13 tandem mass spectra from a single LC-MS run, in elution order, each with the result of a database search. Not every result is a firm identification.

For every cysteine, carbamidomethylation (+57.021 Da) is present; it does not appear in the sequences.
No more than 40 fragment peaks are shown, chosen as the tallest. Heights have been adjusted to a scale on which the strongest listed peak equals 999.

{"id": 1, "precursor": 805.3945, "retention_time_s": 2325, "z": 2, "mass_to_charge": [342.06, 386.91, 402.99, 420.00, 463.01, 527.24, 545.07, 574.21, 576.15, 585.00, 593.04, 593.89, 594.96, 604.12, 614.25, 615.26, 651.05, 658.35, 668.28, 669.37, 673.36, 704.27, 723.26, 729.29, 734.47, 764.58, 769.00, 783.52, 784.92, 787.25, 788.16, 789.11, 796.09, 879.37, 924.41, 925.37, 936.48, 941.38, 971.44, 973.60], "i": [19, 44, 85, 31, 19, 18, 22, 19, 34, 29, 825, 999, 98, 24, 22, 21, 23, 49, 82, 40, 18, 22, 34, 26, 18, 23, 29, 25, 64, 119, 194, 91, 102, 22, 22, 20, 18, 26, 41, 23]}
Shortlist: {"VLCEGNGPNPPADIR via the M+1 peak": 0.55}
Fragment matches:
y3: 402.99
y6: 668.28
y8: 879.37
b9: 941.38
b9-NH3: 924.41
prec-H2O++: 796.09
y6 13C: 669.37

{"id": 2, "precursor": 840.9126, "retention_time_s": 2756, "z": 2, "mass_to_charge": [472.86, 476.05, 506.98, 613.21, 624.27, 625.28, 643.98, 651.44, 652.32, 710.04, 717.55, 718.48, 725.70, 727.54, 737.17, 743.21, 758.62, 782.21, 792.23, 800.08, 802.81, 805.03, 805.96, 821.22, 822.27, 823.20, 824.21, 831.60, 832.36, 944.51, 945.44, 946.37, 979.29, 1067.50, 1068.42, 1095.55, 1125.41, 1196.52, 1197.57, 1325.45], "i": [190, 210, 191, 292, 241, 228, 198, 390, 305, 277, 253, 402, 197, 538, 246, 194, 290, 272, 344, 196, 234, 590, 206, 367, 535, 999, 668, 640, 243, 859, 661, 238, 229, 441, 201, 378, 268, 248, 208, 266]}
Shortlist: {"LLEQENTDLGYDAAK via the M+1 peak": 0.60}
Fragment matches:
y6: 624.27
y7: 737.17
y10: 1067.50
y11: 1196.52
b5: 613.21
b10-H2O: 1095.55
b6 or y13++: 727.54
prec-H2O++: 831.60
y10 13C: 1068.42
y11 13C: 1197.57

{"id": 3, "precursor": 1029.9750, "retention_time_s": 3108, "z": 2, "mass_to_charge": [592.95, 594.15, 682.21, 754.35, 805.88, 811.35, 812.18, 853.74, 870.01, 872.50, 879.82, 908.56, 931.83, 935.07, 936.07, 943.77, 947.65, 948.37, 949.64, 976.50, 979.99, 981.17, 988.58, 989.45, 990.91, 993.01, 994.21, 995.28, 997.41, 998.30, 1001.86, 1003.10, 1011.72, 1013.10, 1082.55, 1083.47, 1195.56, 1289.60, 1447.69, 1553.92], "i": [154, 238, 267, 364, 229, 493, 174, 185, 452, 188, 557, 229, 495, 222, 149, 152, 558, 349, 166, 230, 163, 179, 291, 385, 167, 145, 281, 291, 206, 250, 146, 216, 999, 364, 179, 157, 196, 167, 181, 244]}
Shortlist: {"FGDGKDNELSLEAAGDYTR via the M+1 peak": 0.90}
Fragment matches:
y6: 682.21
y9: 995.28
y10: 1082.55
y11: 1195.56
y14: 1553.92
y16++: 870.01
b9: 976.50
b14: 1447.69
y5-NH3: 594.15

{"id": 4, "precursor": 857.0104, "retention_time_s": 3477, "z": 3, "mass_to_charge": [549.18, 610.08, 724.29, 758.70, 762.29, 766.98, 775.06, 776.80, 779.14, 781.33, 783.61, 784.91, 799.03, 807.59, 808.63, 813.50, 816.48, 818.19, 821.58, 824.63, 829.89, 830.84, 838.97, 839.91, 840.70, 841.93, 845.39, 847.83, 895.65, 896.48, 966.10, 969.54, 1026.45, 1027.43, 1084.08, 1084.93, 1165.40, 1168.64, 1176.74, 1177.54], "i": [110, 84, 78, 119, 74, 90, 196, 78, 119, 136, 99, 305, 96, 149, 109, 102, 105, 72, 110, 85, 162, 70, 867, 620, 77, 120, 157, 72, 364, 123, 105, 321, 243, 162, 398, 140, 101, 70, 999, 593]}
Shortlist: {"SEGQDDFLDDDFSKDEDDYANK via the M+1 peak": 0.90}
Fragment matches:
y12++: 724.29
y13++: 781.33
y14++: 838.97
y15++: 895.65
y17++: 1026.45
y18++: 1084.08
y20++: 1176.74
y20+++: 784.91
b7: 779.14
y14-H2O++: 829.89
b7-NH3: 762.29
y5 or b11-H2O++: 610.08

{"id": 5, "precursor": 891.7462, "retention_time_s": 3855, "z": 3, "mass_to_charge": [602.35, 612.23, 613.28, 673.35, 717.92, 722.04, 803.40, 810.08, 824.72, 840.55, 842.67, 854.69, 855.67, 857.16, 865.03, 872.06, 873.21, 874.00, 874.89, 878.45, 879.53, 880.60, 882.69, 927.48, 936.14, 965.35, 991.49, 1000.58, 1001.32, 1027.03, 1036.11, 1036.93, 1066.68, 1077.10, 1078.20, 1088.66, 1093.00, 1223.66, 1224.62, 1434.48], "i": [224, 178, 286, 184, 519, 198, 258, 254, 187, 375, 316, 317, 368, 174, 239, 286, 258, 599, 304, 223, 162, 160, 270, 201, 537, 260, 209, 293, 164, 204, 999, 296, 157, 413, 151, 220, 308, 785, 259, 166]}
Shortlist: {"LLDFIAEPHAMPDSGLSDDQGSNSR via the M+1 peak": 0.90}
Fragment matches:
y8: 878.45
y9: 965.35
y12++: 612.23
y14: 1434.48
y14++: 717.92
y18++: 936.14
y19++: 1000.58
y20++: 1036.11
y23++: 1223.66
b5: 602.35
b6: 673.35
b16++: 854.69
b20++: 1077.10
y19-H2O++: 991.49
y20-H2O++: 1027.03

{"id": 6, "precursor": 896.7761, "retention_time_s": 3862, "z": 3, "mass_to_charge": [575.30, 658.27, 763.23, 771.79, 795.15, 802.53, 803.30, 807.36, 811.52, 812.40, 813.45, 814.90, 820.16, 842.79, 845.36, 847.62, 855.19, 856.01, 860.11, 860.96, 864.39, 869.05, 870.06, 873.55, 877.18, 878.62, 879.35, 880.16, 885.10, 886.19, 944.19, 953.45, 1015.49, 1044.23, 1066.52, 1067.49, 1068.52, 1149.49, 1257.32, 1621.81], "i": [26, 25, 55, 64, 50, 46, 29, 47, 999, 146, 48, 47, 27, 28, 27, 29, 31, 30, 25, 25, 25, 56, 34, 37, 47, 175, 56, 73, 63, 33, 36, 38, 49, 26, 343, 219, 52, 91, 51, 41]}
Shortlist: {"VGSHITEATGIPCQSNDYVQELLR via the M+1 peak": 0.90}
Fragment matches:
y5: 658.27
y9: 1149.49
y9++: 575.30
y13: 1621.81
y13++: 811.52
b10: 953.45
b11: 1066.52
b19++: 1015.49
b9-H2O: 878.62
b11 13C: 1067.49

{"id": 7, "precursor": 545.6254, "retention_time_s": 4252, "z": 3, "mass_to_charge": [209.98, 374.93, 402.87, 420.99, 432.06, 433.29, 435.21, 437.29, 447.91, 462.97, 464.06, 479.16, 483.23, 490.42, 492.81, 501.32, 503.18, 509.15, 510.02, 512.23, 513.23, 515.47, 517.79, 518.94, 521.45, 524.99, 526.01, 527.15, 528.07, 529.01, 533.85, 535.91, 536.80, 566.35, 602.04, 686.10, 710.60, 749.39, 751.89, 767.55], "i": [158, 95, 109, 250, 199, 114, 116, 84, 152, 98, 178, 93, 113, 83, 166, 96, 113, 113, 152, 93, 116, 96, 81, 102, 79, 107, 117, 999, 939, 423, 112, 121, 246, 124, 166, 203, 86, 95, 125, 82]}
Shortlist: {"TIESFPPIVFAGEAR via the M+1 peak": 0.85}
Fragment matches:
y5: 503.18
y7: 749.39
y13++: 710.60
b9++: 492.81
b10++: 566.35
b11++: 602.04
y8++ or y4: 432.06

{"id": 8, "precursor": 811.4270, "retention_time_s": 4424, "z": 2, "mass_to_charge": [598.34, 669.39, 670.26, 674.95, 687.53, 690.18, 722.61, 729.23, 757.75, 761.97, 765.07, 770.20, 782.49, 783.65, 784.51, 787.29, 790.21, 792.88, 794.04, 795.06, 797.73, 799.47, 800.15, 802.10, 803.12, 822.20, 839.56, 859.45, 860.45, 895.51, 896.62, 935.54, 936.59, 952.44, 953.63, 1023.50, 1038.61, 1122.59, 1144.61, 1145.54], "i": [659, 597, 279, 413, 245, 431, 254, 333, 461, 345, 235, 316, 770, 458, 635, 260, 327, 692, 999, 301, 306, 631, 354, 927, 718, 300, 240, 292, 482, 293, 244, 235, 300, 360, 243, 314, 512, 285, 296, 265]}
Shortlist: {"ELSFGDLGDVTLVQK via the M+1 peak": 0.35}
Fragment matches:
y6: 687.53
y8: 859.45
y11: 1144.61
y13++: 690.18
prec-H2O++: 802.10
y11 13C: 1145.54

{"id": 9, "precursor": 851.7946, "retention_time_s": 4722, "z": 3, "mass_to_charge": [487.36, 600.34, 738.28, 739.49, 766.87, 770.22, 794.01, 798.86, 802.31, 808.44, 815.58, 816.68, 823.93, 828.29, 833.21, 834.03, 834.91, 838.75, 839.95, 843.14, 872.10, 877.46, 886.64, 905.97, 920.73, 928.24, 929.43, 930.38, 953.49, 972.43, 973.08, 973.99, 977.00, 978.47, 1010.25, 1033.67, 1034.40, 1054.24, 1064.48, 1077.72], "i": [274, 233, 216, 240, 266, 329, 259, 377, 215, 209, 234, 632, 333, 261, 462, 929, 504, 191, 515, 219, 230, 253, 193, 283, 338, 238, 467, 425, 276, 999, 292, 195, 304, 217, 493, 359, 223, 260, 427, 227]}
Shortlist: {"VADLAQVISLDRDEEQGILGAALR via the M+1 peak": 0.45, "VADLAQVISLDRDEEQGILGAAIR via the M+1 peak": 0.45}
Fragment matches for the leading candidate:
y6: 600.34
y8: 770.22
y16++: 872.10
y17++: 928.24
y18++: 978.47
y20++: 1077.72
b10: 1010.25
b17++: 920.73
b18++: 977.00
b19++: 1033.67
y15++ or b15++: 828.29

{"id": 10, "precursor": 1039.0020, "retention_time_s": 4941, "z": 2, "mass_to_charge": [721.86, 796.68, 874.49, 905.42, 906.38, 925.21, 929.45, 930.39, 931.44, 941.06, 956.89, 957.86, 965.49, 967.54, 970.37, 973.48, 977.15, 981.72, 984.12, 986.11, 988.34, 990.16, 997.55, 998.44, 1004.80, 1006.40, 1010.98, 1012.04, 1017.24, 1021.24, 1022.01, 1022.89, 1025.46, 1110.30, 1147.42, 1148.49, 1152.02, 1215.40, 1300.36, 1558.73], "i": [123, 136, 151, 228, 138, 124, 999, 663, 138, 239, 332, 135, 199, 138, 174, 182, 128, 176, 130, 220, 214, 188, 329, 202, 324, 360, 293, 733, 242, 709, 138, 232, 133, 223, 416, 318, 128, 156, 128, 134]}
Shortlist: {"DLM[Oxidation]AASWNELPGSLVEEAK via the M+1 peak": 0.50}
Fragment matches:
y9: 929.45
y14: 1558.73
b8: 905.42
b10: 1147.42
y10-NH3: 1025.46
b9-NH3: 1017.24
b8 13C: 906.38
y9 13C: 930.39
b10 13C: 1148.49

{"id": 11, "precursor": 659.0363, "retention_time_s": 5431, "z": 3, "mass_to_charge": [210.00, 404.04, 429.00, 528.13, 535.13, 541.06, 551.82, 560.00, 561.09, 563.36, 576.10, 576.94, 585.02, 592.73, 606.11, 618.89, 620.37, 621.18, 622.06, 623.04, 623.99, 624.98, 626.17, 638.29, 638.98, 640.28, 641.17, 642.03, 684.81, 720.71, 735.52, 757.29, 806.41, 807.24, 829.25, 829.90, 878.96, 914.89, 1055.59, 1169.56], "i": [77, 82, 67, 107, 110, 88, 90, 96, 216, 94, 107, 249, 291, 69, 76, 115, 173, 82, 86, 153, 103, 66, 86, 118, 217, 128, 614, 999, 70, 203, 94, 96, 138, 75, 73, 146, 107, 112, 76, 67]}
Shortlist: {"IGGTVLEATNVLAEAFAVAK via the M+1 peak": 0.90}
Fragment matches:
y5: 535.13
y6: 606.11
y7: 735.52
y8: 806.41
y8++: 404.04
b11: 1055.59
b11++: 528.13
b12++: 585.02
b13++: 620.37
b14++: 684.81
b15++: 720.71
b17++: 829.90
b18++: 878.96
b19++: 914.89
b3-H2O: 210.00
b12-H2O++: 576.10
y8 13C: 807.24

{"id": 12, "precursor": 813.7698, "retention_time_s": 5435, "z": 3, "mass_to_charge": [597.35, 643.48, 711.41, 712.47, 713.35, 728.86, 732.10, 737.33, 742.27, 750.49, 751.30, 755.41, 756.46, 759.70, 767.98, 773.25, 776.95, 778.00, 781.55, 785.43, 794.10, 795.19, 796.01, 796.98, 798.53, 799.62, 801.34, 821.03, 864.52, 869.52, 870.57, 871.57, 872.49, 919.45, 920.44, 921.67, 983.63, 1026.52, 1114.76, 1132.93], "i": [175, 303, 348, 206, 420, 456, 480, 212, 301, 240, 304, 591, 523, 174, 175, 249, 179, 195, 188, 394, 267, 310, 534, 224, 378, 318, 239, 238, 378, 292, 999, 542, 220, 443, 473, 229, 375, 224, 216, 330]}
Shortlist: {"AGATSTYASTDFILGLASNPLLVR via the M+1 peak": 0.60}
Fragment matches:
y5: 597.35
y6: 711.41
y7: 798.53
y8: 869.52
b15++: 728.86
b16++: 785.43
b17++: 821.03
b18++: 864.52
b23++: 1132.93
y7-NH3: 781.55
b11 or b21++: 1026.52
y6 13C: 712.47

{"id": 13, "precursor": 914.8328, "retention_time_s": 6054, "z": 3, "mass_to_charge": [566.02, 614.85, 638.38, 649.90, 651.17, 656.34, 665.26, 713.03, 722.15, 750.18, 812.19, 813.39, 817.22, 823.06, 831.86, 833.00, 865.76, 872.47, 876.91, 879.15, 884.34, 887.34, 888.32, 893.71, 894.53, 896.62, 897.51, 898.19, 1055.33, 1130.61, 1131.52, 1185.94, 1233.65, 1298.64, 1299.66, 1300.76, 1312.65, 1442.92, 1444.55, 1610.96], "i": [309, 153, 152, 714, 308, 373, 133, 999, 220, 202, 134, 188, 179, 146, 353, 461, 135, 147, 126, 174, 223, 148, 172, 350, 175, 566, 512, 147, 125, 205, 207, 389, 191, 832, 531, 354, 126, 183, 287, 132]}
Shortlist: {"DALAPASQDLVFTLPAPSFTVPELLK via the M+2 peak": 0.60}
Fragment matches:
y10: 1130.61
y10++: 566.02
y12: 1298.64
y12++: 649.90
y22++: 1185.94
b12++: 614.85
b13++: 665.26
b14: 1442.92
b14++: 722.15
b16: 1610.96
b18++: 898.19
b13-H2O++: 656.34
b14-H2O++: 713.03
y12 13C: 1299.66

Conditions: Only two runs are present: one labelled as a control and one labelled 'PDSSalt', probably a salt treatment or a different sample type. Digested with trypsin. Which fragmentation method? CID. Fragment m/z values are accurate only to about 0.5.